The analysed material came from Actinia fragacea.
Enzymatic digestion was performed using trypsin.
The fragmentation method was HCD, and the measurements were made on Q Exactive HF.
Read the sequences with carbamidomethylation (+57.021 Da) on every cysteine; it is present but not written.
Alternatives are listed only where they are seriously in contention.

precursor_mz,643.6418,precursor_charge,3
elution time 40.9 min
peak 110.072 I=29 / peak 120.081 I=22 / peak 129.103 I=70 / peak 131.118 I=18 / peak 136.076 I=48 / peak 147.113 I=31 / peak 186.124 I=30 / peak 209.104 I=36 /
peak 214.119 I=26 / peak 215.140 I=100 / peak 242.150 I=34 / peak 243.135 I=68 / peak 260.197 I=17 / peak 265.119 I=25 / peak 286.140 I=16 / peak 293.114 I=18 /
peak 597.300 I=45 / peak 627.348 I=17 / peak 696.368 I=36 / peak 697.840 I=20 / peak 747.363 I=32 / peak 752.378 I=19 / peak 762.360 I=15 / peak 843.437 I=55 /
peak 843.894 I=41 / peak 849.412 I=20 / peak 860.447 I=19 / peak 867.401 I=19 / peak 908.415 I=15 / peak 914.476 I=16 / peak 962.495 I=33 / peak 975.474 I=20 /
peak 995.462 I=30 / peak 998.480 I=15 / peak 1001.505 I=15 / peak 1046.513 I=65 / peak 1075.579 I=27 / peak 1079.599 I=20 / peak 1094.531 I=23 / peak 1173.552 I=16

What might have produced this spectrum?
1) IEYEGDKVQDANFCIK (secure, 99%)

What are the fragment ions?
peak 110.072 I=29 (?) / peak 120.081 I=22 (immonium F) / peak 129.103 I=70 (y1-18) / peak 131.118 I=18 (?) / peak 136.076 I=48 (immonium Y) / peak 147.113 I=31 (y1) / peak 186.124 I=30 (?) / peak 209.104 I=36 (?) /
peak 214.119 I=26 (?) / peak 215.140 I=100 (a2) / peak 242.150 I=34 (?) / peak 243.135 I=68 (b2) / peak 260.197 I=17 (y2) / peak 265.119 I=25 (?) / peak 286.140 I=16 (?) / peak 293.114 I=18 (?) /
peak 597.300 I=45 (?) / peak 627.348 I=17 (?) / peak 696.368 I=36 (?) / peak 697.840 I=20 (y12^2) / peak 747.363 I=32 (?) / peak 752.378 I=19 (y6) / peak 762.360 I=15 (y13^2) / peak 843.437 I=55 (?) /
peak 843.894 I=41 (y14^2) / peak 849.412 I=20 (?) / peak 860.447 I=19 (?) / peak 867.401 I=19 (y7) / peak 908.415 I=15 (y15^2) / peak 914.476 I=16 (?) / peak 962.495 I=33 (?) / peak 975.474 I=20 (?) /
peak 995.462 I=30 (y8) / peak 998.480 I=15 (?) / peak 1001.505 I=15 (?) / peak 1046.513 I=65 (?) / peak 1075.579 I=27 (?) / peak 1079.599 I=20 (?) / peak 1094.531 I=23 (y9) / peak 1173.552 I=16 (?)

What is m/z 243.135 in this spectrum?
The signal at m/z 243.135 is annotated b2: the first 2 residues (IE), charge 1+.

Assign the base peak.
Ion a2 is the peak at m/z 215.140: the first 2 residues (IE), charge 1+, minus CO.

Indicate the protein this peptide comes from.
Failed axon connections homolog (LOC116292858, A0A6P8HM51, Actinia tenebrosa), residues 116 to 131.